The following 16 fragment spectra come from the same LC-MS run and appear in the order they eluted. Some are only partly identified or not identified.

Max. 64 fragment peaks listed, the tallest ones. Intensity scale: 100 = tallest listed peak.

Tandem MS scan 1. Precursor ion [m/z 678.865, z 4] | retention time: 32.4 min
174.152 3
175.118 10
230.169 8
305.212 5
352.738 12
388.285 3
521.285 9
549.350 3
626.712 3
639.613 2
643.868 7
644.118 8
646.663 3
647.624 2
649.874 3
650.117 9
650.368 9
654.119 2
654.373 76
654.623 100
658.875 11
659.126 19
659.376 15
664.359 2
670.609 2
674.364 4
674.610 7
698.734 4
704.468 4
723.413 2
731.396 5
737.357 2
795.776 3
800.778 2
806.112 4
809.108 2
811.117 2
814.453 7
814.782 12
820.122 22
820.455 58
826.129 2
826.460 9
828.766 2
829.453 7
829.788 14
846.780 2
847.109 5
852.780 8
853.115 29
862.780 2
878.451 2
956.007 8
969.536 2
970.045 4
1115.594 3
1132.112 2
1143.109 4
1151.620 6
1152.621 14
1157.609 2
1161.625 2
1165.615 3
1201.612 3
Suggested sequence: (tmtpro)-TDSEK(tmtpro)PFRGSQS(ph)PK(tmtpro)R
Certainty: medium, 75%
Competing matches: (tmtpro)-TDSEK(tmtpro)PFRGS(ph)QSPK(tmtpro)R - very low, 15%
The site of the modification is ambiguous.
Precursor neutral mass: 2711.431 Da
Marked peaks for the first candidate:
* 175.12 = y1
* 704.47 = y3
* 352.74 = y3^2
* 659.38 = y11^3
* 731.40 = y13^3
* 521.29 = b2
* 737.36 = b4
* 846.78 = b14^3
* 723.41 = y10-H3PO4^2
* 1152.62 = b5-NH3
* 956.01 = b12-H3PO4^2
* 654.37 = parent-H3PO4^4
* 674.36 = parent-H2O^4
* 674.61 = parent-NH3^4
* 305.21 = intact tag
* 654.62 = parent-H3PO4^4 iso1
* 847.11 = b14^3 iso1

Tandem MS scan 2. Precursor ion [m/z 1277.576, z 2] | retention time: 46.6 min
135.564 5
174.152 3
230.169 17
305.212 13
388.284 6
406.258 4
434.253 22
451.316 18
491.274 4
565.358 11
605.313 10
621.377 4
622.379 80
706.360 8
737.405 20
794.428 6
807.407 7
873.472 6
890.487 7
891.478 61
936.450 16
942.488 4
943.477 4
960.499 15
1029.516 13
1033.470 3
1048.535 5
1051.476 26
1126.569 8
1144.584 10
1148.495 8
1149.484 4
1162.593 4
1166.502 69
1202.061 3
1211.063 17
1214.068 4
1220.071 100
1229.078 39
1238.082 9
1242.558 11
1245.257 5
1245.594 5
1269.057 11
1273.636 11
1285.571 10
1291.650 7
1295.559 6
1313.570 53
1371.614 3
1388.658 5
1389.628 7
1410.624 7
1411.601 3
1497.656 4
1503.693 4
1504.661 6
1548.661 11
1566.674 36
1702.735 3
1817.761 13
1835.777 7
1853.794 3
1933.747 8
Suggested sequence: (tmtpro)-EGNTTEDDFPSS(ph)PGNGNK(tmtpro)
Certainty: fairly high, 90%
Competing matches: (tmtpro)-EGNTTEDDFPS(ph)SPGNGNK(tmtpro) - very low, 5%
The site of the modification is ambiguous.
Formula: C91[13C]14H163N24[15N]4O43P; Explained intensity: 49%; Precursor neutral mass: 2553.137 Da
Marked peaks for the first candidate:
* 451.32 = y1
* 565.36 = y2
* 622.38 = y3
* 890.49 = y6
* 434.25 = b1
* 491.27 = b2
* 605.31 = b3
* 706.36 = b4
* 807.41 = b5
* 936.45 = b6
* 1051.48 = b7
* 1166.50 = b8
* 1313.57 = b9
* 1410.62 = b10
* 1497.66 = b11
* 873.47 = y6-NH3
* 1371.61 = y10-NH3
* 1033.47 = b7-H2O
* 1148.50 = b8-H2O
* 1149.48 = b8-NH3
* 1295.56 = b9-H2O
* 1566.67 = b12-H3PO4
* 406.26 = a1
* 1285.57 = a9
* 1269.06 = parent-NH3^2
* 305.21 = intact tag

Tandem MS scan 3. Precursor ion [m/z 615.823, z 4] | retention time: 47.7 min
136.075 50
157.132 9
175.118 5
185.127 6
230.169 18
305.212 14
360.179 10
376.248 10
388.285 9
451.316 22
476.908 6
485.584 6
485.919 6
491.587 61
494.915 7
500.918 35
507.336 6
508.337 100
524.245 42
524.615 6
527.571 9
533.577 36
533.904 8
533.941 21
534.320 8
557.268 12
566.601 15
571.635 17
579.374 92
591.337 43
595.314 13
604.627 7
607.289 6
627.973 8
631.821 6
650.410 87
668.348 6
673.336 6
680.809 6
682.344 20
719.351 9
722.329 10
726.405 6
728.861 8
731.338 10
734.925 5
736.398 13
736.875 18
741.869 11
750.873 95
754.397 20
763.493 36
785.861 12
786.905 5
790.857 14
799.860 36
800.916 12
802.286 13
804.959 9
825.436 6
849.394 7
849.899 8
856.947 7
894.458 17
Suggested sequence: (tmtpro)-AGTGYAS(ph)PDRTHVLAAGK(tmtpro)
Certainty: high, 99%
Formula: C92[13C]14H173N26[15N]4O34P; Explained intensity: 66%; Precursor neutral mass: 2459.263 Da
Marked peaks:
* 451.32 = y1
* 508.34 = y2
* 579.37 = y3
* 650.41 = y4
* 763.49 = y5
* 734.93 = y11^2
* 376.25 = b1
* 534.32 = b3
* 591.34 = b4
* 754.40 = b5
* 825.44 = b6
* 680.81 = b10^2
* 731.34 = b11^2
* 799.86 = b12^2
* 533.58 = b12^3
* 849.39 = b13^2
* 566.60 = b13^3
* 627.97 = b15^3
* 804.96 = y13-H3PO4^2
* 894.46 = b7-H3PO4
* 631.82 = b10-H3PO4^2
* 682.34 = b11-H3PO4^2
* 722.33 = b11-H2O^2
* 750.87 = b12-H3PO4^2
* 790.86 = b12-H2O^2
* 856.95 = b14-H3PO4^2
* 726.41 = a5
* 157.13 = int LA-CO
* 185.13 = int LA
* 607.29 = int PDRTH
* 136.08 = immonium Y
* 305.21 = intact tag
* 849.90 = b13^2 iso1

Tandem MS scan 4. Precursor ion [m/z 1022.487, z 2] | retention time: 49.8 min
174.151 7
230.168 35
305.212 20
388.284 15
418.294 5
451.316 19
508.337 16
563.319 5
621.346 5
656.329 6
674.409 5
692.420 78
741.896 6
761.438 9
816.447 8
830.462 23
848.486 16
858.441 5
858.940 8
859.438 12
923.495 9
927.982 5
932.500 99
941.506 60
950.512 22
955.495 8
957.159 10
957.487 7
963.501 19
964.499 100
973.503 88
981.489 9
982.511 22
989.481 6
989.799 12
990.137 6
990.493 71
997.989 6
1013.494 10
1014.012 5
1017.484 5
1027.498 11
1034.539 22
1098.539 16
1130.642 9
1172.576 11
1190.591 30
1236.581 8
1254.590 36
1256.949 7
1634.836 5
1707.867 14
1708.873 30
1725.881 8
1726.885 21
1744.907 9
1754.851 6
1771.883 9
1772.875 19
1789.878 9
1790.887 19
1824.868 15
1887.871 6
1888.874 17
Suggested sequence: (ac)-M(ox)FEEK(tmtpro)ASS(ph)PSGK(tmtpro)
Certainty: fairly high, 95%
Formula: C73[13C]14H141N16[15N]4O31PS; Explained intensity: 36%; Precursor neutral mass: 2042.959 Da
Marked peaks:
* 451.32 = y1
* 508.34 = y2
* 692.42 = y4
* 1017.48 = y7
* 1707.87 = y10
* 1027.50 = b5
* 1098.54 = b6
* 674.41 = y4-H2O
* 761.44 = y5-H3PO4
* 963.50 = b5-CH4SO
* 1034.54 = b6-CH4SO
* 1254.59 = b8-H3PO4
* 973.50 = parent-H3PO4^2
* 990.49 = parent-CH4SO^2
* 1013.49 = parent-H2O^2
* 305.21 = intact tag

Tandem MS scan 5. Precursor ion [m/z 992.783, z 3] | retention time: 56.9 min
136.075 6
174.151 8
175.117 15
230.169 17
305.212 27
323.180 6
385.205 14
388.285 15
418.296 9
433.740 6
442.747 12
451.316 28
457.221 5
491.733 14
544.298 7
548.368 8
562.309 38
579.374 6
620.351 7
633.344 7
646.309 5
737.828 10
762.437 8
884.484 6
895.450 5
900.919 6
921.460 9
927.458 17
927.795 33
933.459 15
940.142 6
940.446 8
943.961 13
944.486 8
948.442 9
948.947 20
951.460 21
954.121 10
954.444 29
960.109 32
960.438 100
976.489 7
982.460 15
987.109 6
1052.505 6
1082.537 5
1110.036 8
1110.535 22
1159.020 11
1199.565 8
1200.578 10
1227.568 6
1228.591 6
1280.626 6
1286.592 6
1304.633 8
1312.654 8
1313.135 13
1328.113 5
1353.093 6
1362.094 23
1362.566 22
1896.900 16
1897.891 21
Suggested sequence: (tmtpro)-TSS(ph)PRS(ph)PPSSSEIFTPAHEENVR
Certainty: fairly high, 85%
Formula: C114[13C]7H193N33[15N]2O48P2; Explained intensity: 47%; Precursor neutral mass: 2975.327 Da
Marked peaks:
* 175.12 = y1
* 646.31 = y5
* 951.46 = y8
* 1052.51 = y9
* 1199.57 = y10
* 1312.65 = y11
* 1896.90 = y17
* 948.95 = y17^2
* 1159.02 = y20^2
* 457.22 = b5^2
* 933.46 = y8-H2O
* 940.45 = y17-NH3^2
* 1110.04 = y20-H3PO4^2
* 562.31 = b3-H3PO4
* 982.46 = b6-H3PO4
* 491.73 = b6-H3PO4^2
* 960.11 = parent-H3PO4^3
* 987.11 = parent-NH3^3
* 305.21 = intact tag
* 960.44 = parent-H3PO4^3 iso1
* 1200.58 = y10 iso1
* 1897.89 = y17 iso1

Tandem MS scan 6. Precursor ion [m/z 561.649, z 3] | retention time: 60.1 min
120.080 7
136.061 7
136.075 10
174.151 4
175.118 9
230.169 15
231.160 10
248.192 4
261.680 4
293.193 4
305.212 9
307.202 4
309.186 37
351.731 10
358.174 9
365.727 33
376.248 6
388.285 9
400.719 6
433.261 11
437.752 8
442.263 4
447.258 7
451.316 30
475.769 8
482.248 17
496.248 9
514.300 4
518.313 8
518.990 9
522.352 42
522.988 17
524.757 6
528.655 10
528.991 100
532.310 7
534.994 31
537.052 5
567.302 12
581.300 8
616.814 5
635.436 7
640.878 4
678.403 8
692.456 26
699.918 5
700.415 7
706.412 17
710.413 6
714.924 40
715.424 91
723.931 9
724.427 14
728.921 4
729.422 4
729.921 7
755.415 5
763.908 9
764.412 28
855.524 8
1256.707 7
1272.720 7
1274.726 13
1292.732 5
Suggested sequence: (tmtpro)-RSS(ph)LYGIAK(tmtpro)
Certainty: medium, 80%
Competing matches: (tmtpro)-RS(ph)SLYGIAK(tmtpro) - very low, 15%
The site of the modification is ambiguous.
Precursor neutral mass: 1681.925 Da
Marked peaks for the first candidate:
* 451.32 = y1
* 522.35 = y2
* 261.68 = y2^2
* 635.44 = y3
* 692.46 = y4
* 855.52 = y5
* 231.16 = b1^2
* 358.17 = b3^2
* 496.25 = b5^2
* 524.76 = b6^2
* 581.30 = b7^2
* 616.81 = b8^2
* 309.19 = b3-H3PO4^2
* 365.73 = b4-H3PO4^2
* 447.26 = b5-H3PO4^2
* 475.77 = b6-H3PO4^2
* 532.31 = b7-H3PO4^2
* 528.99 = parent-H3PO4^3
* 136.08 = immonium Y
* 305.21 = intact tag

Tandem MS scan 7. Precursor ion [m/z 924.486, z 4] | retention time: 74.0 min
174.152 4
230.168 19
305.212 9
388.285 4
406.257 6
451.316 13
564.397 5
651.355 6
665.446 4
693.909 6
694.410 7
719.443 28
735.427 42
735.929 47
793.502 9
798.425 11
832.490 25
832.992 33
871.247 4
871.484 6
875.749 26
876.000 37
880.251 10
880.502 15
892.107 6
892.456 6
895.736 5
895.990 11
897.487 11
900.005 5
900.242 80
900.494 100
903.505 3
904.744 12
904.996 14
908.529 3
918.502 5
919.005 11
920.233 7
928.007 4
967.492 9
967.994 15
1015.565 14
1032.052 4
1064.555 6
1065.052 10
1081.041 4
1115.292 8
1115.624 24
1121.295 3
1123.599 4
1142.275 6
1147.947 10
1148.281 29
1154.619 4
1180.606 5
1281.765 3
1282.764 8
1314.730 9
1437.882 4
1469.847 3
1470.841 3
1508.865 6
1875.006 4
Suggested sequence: (tmtpro)-TSSAFVGK(tmtpro)T(ph)PEAS(ph)PEPK(tmtpro)DQTLK(tmtpro)
Certainty: high, 99%
Formula: C133[13C]28H266N30[15N]8O54P2; Explained intensity: 39%; Precursor neutral mass: 3693.915 Da
Marked peaks:
* 451.32 = y1
* 564.40 = y2
* 665.45 = y3
* 793.50 = y4
* 908.53 = y5
* 1437.88 = y7
* 719.44 = y7^2
* 832.49 = y9^2
* 1064.56 = y13^2
* 406.26 = b1
* 651.36 = b4
* 798.43 = b5
* 897.49 = b6
* 693.91 = b8^2
* 1015.57 = y13-H3PO4^2
* 1469.85 = b9-H3PO4
* 735.43 = b9-H3PO4^2
* 967.49 = b13-H3PO4^2
* 920.23 = parent-NH3^4
* 305.21 = intact tag
* 694.41 = b8^2 iso1
* 735.93 = b9-H3PO4^2 iso1
* 832.99 = y9^2 iso1
* 967.99 = b13-H3PO4^2 iso1
* 1065.05 = y13^2 iso1
* 1470.84 = b9-H3PO4 iso1

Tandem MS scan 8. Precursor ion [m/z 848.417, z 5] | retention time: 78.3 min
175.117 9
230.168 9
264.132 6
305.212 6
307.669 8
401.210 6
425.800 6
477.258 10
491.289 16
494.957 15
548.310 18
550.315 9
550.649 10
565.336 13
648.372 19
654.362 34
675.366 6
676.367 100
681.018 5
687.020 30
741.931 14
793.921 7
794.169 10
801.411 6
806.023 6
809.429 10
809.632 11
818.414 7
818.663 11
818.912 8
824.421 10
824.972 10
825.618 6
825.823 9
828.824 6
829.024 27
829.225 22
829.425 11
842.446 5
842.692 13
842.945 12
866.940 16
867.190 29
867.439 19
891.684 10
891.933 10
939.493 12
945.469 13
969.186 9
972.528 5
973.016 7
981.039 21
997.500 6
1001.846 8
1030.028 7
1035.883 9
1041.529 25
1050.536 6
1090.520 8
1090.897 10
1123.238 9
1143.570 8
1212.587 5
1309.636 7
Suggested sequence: (tmtpro)-WGQPPS(ph)PTPVPRPPDADPNTPS(ph)PK(tmtpro)PLEGRPER
Certainty: medium, 75%
Competing matches: (tmtpro)-WGQPPSPT(ph)PVPRPPDADPNTPS(ph)PK(tmtpro)PLEGRPER - very low, 10%
The site of the modification is ambiguous.
Precursor neutral mass: 4237.049 Da
Marked peaks for the first candidate:
* 175.12 = y1
* 401.21 = y3
* 307.67 = y5^2
* 477.26 = y8^2
* 741.93 = y10^2
* 494.96 = y10^3
* 1030.03 = y15^2
* 687.02 = y15^3
* 1001.85 = y24^3
* 491.29 = b1
* 548.31 = b2
* 676.37 = b3
* 1090.52 = b17^2
* 824.97 = y12-H3PO4^2
* 981.04 = y15-H3PO4^2
* 939.49 = b6-H3PO4
* 1041.53 = b17-H3PO4^2
* 648.37 = a3
* 828.82 = parent-H3PO4^5
* 305.21 = intact tag
* 829.02 = parent-H3PO4^5 iso1
* 829.23 = parent-H3PO4^5 iso2
* 829.43 = parent-H3PO4^5 iso3

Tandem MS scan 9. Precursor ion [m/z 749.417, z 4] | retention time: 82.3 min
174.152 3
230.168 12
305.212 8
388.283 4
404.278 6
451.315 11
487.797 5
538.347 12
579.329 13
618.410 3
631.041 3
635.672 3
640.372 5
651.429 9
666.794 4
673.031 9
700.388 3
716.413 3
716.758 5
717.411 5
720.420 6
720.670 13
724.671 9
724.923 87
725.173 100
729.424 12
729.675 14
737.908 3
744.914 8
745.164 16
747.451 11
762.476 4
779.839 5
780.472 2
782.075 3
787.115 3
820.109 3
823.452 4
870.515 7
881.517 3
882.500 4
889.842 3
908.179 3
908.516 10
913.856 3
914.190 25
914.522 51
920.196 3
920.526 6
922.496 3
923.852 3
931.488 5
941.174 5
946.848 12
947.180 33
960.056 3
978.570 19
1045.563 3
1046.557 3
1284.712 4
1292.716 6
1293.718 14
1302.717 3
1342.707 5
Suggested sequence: (tmtpro)-VTLEARNS(ph)SEK(tmtpro)LPTELSK(tmtpro)
Certainty: high, 98%
Formula: C109[13C]21H224N27[15N]6O43P; Explained intensity: 51%; Precursor neutral mass: 2993.639 Da
Marked peaks:
* 451.32 = y1
* 538.35 = y2
* 651.43 = y3
* 780.47 = y4
* 881.52 = y5
* 978.57 = y6
* 762.48 = y8^2
* 870.52 = y10^2
* 404.28 = b1
* 618.41 = b3
* 747.45 = b4
* 487.80 = b6^2
* 673.03 = b12^3
* 782.08 = b15^3
* 579.33 = b8-H3PO4^2
* 960.06 = b12-H3PO4^2
* 724.92 = parent-H3PO4^4
* 744.91 = parent-H2O^4
* 745.16 = parent-NH3^4
* 305.21 = intact tag
* 725.17 = parent-H3PO4^4 iso1

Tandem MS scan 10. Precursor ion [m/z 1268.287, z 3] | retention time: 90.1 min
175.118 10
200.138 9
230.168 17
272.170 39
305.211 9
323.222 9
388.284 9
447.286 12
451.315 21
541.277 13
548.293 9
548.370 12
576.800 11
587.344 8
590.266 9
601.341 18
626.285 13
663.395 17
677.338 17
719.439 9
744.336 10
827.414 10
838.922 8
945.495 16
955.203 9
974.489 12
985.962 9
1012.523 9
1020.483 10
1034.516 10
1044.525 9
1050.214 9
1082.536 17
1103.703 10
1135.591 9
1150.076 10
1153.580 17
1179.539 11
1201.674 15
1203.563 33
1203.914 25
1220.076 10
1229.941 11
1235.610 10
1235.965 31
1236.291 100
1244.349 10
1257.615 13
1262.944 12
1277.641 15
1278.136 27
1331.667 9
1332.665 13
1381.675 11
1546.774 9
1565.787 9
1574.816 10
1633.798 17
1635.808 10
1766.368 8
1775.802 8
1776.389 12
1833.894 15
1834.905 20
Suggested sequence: (tmtpro)-S(ph)SSEPAVHAPGTPGNPVSLSTNSSLASSGELVEPR
Certainty: low, 45%
Competing matches: (tmtpro)-SSS(ph)EPAVHAPGTPGNPVSLSTNSSLASSGELVEPR - very low, 30%; (tmtpro)-SS(ph)SEPAVHAPGTPGNPVSLSTNSSLASSGELVEPR - very low, 15%
The site of the modification is ambiguous.
Precursor neutral mass: 3801.839 Da
Marked peaks for the first candidate:
* 175.12 = y1
* 272.17 = y2
* 1044.53 = y10
* 1331.67 = y13
* 1546.77 = y15
* 1633.80 = y16
* 1833.89 = y18
* 1179.54 = b8
* 590.27 = b8^2
* 1766.37 = b33^2
* 1220.08 = y25-NH3^2
* 548.29 = b3-H3PO4
* 677.34 = b4-H3PO4
* 541.28 = b8-H3PO4^2
* 576.80 = b9-H3PO4^2
* 744.34 = b12-H2O^2
* 1020.48 = b18-NH3^2
* 1235.61 = parent-H3PO4^3
* 305.21 = intact tag
* 1332.67 = y13 iso1
* 1834.91 = y18 iso1

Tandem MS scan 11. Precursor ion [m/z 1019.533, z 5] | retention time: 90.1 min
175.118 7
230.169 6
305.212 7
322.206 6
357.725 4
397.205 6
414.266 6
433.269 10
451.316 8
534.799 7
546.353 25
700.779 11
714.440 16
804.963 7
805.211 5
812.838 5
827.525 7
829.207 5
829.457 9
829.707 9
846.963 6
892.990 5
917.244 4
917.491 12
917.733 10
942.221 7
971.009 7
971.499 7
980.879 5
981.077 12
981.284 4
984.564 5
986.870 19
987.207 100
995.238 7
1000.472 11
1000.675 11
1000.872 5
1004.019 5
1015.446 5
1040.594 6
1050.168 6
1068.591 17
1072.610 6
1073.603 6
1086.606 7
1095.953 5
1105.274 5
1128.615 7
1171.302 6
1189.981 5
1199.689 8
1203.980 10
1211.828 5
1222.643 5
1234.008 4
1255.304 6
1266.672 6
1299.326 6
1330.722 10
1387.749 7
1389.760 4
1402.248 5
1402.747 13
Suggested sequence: (tmtpro)-QLPALDGSLMGPES(ph)PPAQEEEAPVS(ph)PHK(tmtpro)K(tmtpro)PAPQK(tmtpro)R
Certainty: fairly high, 90%
Formula: C194[13C]28H364N50[15N]8O70P2S; Explained intensity: 25%; Precursor neutral mass: 5092.629 Da
Marked peaks:
* 175.12 = y1
* 1050.17 = y10^2
* 1105.27 = y21^3
* 1255.30 = y25^3
* 433.27 = b1
* 546.35 = b2
* 714.44 = b4
* 827.53 = b5
* 1086.61 = b8
* 1199.69 = b9
* 1330.72 = b10
* 1387.75 = b11
* 1068.59 = b8-H2O
* 397.21 = int PALD
* 305.21 = intact tag

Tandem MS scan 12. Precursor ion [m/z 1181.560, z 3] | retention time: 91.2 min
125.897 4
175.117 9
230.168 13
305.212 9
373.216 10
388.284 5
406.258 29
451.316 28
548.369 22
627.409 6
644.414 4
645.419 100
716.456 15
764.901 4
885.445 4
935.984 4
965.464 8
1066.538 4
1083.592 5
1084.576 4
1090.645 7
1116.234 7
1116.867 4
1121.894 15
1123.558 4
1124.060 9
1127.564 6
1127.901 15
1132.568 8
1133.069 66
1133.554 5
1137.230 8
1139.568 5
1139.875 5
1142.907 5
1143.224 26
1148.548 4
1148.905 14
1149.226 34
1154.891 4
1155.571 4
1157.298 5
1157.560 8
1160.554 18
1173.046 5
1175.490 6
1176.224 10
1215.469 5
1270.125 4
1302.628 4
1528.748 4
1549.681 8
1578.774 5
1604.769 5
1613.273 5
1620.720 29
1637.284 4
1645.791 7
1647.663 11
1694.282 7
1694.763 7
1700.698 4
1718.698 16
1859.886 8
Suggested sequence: (tmtpro)-STEEVDMK(tmtpro)NINM(ox)DNDLEVLTSS(ph)PTR
Certainty: low, 60%
Competing matches: (tmtpro)-STEEVDMK(tmtpro)NINM(ox)DNDLEVLTS(ph)SPTR - very low, 15%; (tmtpro)-STEEVDMK(tmtpro)NINM(ox)DNDLEVLT(ph)SSPTR - very low, 10%
The site of the modification is ambiguous.
Precursor neutral mass: 3541.658 Da
Marked peaks for the first candidate:
* 175.12 = y1
* 373.22 = y3
* 965.46 = b6
* 764.90 = b8^2
* 1066.54 = b13^2
* 1123.56 = b14^2
* 1084.58 = y10-H3PO4
* 1148.91 = parent-H3PO4^3
* 305.21 = intact tag
* 1124.06 = b14^2 iso1

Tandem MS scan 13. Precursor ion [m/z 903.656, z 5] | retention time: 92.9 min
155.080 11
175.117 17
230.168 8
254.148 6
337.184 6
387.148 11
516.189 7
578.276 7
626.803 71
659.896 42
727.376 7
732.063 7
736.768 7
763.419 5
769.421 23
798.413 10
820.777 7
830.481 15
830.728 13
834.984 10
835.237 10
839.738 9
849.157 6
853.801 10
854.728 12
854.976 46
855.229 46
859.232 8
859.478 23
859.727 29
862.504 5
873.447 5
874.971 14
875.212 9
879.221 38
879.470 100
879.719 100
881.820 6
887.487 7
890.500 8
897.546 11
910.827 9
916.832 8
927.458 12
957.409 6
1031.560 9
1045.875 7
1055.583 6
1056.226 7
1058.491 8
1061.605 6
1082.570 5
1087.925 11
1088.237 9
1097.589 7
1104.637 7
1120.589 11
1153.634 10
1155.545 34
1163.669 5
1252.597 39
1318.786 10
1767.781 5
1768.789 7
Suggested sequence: (tmtpro)-NS(ph)PVTK(tmtpro)TPPRDLPTIPGVTSPSSDEPPMEASQSHLR
Certainty: medium, 80%
Competing matches: (tmtpro)-NSPVTK(tmtpro)T(ph)PPRDLPTIPGVTSPSSDEPPMEASQSHLR - very low, 5%
The site of the modification is ambiguous.
Precursor neutral mass: 4513.244 Da
Marked peaks for the first candidate:
* 175.12 = y1
* 727.38 = y6
* 798.41 = y7
* 927.46 = y8
* 1058.49 = y9
* 1155.55 = y10
* 578.28 = y10^2
* 1252.60 = y11
* 626.80 = y11^2
* 1767.78 = y16
* 1153.63 = b15^2
* 769.42 = b15^3
* 820.78 = b17^3
* 853.80 = b18^3
* 887.49 = b19^3
* 1318.79 = b7-H3PO4
* 659.90 = b7-H3PO4^2
* 874.97 = b10-H2O^2
* 1104.64 = b15-H3PO4^2
* 254.15 = int PGV
* 387.15 = int PSSD
* 516.19 = int PSSDE
* 1768.79 = y16 iso1

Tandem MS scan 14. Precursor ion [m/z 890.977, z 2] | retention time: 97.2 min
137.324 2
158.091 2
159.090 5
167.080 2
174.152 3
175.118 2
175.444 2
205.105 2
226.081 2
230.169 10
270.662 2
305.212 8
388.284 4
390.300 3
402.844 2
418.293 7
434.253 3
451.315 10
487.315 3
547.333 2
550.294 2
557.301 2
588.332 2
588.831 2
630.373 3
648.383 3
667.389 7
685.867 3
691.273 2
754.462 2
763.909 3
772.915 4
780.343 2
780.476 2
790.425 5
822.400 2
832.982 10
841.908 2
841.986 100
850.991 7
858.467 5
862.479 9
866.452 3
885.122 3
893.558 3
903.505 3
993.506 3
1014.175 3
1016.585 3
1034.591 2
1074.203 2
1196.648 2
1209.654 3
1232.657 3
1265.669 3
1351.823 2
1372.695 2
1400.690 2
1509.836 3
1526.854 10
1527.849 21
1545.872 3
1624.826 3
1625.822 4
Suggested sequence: (tmtpro)-IS(ph)TSDILSEK(tmtpro)
Certainty: medium, 80%
Competing matches: (tmtpro)-ISTS(ph)DILSEK(tmtpro) - very low, 15%
The site of the modification is ambiguous.
Precursor neutral mass: 1779.939 Da
Marked peaks for the first candidate:
* 451.32 = y1
* 667.39 = y3
* 780.48 = y4
* 893.56 = y5
* 1196.65 = y8
* 418.29 = b1
* 1265.67 = y9-H3PO4
* 487.32 = b2-H3PO4
* 790.43 = b5-H3PO4
* 903.51 = b6-H3PO4
* 1016.59 = b7-H3PO4
* 1232.66 = b9-H3PO4
* 390.30 = a1
* 557.30 = a2
* 841.99 = parent-H3PO4^2
* 305.21 = intact tag

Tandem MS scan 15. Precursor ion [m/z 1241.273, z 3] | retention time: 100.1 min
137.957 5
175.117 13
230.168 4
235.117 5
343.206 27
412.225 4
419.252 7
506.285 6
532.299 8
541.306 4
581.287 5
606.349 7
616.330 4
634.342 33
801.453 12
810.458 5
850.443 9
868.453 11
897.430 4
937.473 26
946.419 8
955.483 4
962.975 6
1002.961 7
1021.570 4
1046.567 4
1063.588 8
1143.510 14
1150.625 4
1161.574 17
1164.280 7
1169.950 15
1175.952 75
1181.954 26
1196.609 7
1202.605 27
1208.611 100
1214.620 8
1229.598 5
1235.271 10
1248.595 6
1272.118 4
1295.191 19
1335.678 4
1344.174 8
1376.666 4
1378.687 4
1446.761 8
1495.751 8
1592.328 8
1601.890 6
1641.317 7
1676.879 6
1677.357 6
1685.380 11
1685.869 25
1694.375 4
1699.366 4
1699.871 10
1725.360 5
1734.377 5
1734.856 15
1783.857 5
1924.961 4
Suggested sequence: (tmtpro)-NSQPHS(ph)PTSSLTSGGSLPLLQSPPSTRLS(ph)PAR
Certainty: low, 60%
Competing matches: (tmtpro)-NSQPHSPTS(ph)SLTSGGSLPLLQSPPSTRLS(ph)PAR - very low, 5%
The site of the modification is ambiguous.
Precursor neutral mass: 3720.797 Da
Marked peaks for the first candidate:
* 175.12 = y1
* 343.21 = y3
* 1161.57 = y10
* 581.29 = y10^2
* 1248.60 = y11
* 1376.67 = y12
* 1699.87 = y15
* 850.44 = y15^2
* 1344.17 = y26^2
* 419.25 = b1
* 506.29 = b2
* 634.34 = b3
* 868.45 = b5
* 412.23 = y4-H3PO4
* 1063.59 = y10-H3PO4
* 532.30 = y10-H3PO4^2
* 1150.63 = y11-H3PO4
* 1601.89 = y15-H3PO4
* 801.45 = y15-H3PO4^2
* 1295.19 = y26-H3PO4^2
* 1335.68 = y26-NH3^2
* 1378.69 = y27-H3PO4^2
* 1495.75 = y29-H3PO4^2
* 616.33 = b3-H2O
* 937.47 = b6-H3PO4
* 946.42 = b16-H2O^2
* 1924.96 = b17-H3PO4
* 962.98 = b17-H3PO4^2
* 1002.96 = b17-H2O^2
* 1272.12 = b22-H2O^2
* 1641.32 = b29-H3PO4^2
* 1725.36 = b31-H3PO4^2
* 606.35 = a3
* 1208.61 = parent-H3PO4^3
* 1235.27 = parent-H2O^3
* 235.12 = int PH

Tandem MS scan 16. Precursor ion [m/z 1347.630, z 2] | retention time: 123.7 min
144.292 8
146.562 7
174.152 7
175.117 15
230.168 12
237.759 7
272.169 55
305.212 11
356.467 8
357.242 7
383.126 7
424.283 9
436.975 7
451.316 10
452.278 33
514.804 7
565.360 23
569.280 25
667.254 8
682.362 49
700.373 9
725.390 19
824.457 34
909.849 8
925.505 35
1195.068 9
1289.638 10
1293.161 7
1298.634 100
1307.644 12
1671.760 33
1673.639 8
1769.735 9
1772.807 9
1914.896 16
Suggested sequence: (tmtpro)-FIC(cam)VTPTTC(cam)SNTIDLPMS(ph)PR
Certainty: fairly high, 90%
Formula: C106[13C]7H186N27[15N]2O38PS3; Explained intensity: 77%; Precursor neutral mass: 2693.245 Da
Marked peaks:
* 175.12 = y1
* 272.17 = y2
* 667.25 = y5
* 1769.74 = y15
* 452.28 = b1
* 565.36 = b2
* 725.39 = b3
* 824.46 = b4
* 925.51 = b5
* 1914.90 = b14
* 569.28 = y5-H3PO4
* 682.36 = y6-H3PO4
* 1671.76 = y15-H3PO4
* 1772.81 = y16-H3PO4
* 424.28 = a1
* 1298.63 = parent-H3PO4^2
* 305.21 = intact tag

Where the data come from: Species in the dataset: Homo sapiens and Bos taurus. The sample: strain: Expi293; material: cell line tryptic peptides; treatment: pooled quench conditions; extract: phosphopeptide enriched (Zr IMAC); pooled channels: Tris, hydroxylamine, methylamine quench. Proteins were subjected to digestion with trypsin. The instrument was Orbitrap Ascend, and the fragmentation method was HCD.